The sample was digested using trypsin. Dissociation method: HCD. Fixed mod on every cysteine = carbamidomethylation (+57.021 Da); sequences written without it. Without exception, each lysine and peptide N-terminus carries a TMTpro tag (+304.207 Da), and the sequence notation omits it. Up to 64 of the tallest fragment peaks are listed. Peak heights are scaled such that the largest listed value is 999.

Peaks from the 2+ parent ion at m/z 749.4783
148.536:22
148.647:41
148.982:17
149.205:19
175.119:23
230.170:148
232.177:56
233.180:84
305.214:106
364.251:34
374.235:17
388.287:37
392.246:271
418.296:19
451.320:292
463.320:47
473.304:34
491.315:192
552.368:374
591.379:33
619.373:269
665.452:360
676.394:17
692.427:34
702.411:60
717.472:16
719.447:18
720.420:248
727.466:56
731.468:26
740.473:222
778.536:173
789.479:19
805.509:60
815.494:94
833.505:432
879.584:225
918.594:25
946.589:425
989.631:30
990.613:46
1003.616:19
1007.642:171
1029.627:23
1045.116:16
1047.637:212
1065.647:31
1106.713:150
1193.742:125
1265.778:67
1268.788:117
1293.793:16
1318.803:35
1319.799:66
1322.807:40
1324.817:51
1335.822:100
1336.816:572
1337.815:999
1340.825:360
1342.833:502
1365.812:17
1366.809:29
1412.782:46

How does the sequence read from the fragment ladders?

Precursor at m/z 749.4783 and 2+, hence neutral mass 1496.942 Da.

y ions, from the C-terminus, starting at water plus a proton (19.018):
y1 451.320: +432.302 = K(+304.21)
y2 552.368: +101.048 = T
y3 665.452: +113.084 = L/I
y4 778.536: +113.084 = L/I
y5 879.584: +101.048 = T
y6 1007.642: +128.058 = Q
y7 1106.713: +99.071 = V
Interval from the last y ion to the full peptide (MH+): 391.24 = S with the terminal +304.21

With a proton (1.007) as the starting point, the b ladder from the N-terminus reads:
b1 392.246: +391.239 = S with the terminal +304.21
b2 491.315: +99.069 = V
b3 619.373: +128.058 = Q
b4 720.420: +101.047 = T
b5 833.505: +113.085 = L/I
b6 946.589: +113.084 = L/I
b7 1047.637: +101.048 = T
Remainder from the last b ion to MH+ minus water: 432.30 = K(+304.21)

Match = SVQTLLTK, mass (calc.) = 1496.942 Da. The mass differences alone cannot distinguish L from I.

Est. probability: 99%
Fragment matches: 451.32: y1; 552.37: y2; 665.45: y3; 778.54: y4; 879.58: y5; 1007.64: y6; 1106.71: y7; 392.25: b1; 491.32: b2; 619.37: b3; 720.42: b4; 833.51: b5; 946.59: b6; 1047.64: b7; 989.63: y6-H2O; 990.61: y6-NH3; 473.30: b2-H2O; 702.41: b4-H2O; 815.49: b5-H2O; 1029.63: b7-H2O; 364.25: a1; 463.32: a2; 591.38: a3; 692.43: a4; 805.51: a5; 918.59: a6; 740.47: precursor-H2O++; 305.21: tag ion